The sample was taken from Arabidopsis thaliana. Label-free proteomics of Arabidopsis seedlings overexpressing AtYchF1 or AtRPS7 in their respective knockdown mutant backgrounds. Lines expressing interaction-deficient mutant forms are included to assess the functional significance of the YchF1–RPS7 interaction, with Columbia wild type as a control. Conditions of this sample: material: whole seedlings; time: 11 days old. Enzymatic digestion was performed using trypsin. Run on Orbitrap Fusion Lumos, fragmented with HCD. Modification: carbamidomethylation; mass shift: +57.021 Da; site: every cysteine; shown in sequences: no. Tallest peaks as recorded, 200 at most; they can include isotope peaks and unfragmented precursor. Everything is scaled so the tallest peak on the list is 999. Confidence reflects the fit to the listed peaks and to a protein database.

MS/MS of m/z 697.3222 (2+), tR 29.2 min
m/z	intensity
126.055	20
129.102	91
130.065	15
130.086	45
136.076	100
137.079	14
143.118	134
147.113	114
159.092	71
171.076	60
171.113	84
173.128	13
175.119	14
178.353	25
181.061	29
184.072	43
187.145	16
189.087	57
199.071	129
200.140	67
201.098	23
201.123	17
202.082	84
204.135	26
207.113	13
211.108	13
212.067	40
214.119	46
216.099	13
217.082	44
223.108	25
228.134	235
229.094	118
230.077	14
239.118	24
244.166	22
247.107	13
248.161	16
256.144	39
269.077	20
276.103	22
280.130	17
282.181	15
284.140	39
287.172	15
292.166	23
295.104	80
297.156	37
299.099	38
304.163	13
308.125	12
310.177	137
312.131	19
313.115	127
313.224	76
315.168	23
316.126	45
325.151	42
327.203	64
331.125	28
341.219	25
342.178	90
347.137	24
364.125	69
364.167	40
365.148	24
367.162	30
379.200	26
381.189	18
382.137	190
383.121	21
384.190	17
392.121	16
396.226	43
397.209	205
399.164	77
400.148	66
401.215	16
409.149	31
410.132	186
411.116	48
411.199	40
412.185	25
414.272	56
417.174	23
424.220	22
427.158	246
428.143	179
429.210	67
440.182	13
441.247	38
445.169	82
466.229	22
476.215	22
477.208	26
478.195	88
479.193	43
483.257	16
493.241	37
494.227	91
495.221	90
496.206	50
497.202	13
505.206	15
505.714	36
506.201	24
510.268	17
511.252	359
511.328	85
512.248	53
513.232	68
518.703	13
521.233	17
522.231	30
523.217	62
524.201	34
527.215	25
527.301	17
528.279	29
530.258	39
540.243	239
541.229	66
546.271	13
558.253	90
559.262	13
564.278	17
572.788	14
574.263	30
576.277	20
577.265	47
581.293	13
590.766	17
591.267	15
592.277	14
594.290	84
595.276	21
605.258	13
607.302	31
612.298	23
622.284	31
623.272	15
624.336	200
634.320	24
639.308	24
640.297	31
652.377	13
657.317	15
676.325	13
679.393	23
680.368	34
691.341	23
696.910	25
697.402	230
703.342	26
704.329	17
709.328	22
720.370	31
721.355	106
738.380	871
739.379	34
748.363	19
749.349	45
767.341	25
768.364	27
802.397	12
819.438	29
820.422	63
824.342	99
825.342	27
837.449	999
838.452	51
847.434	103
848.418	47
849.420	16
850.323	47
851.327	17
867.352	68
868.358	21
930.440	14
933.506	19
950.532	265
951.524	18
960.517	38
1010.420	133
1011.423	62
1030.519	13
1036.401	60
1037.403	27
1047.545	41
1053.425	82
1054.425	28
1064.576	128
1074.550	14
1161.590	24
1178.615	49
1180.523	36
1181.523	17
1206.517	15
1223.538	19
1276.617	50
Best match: no peptide assigned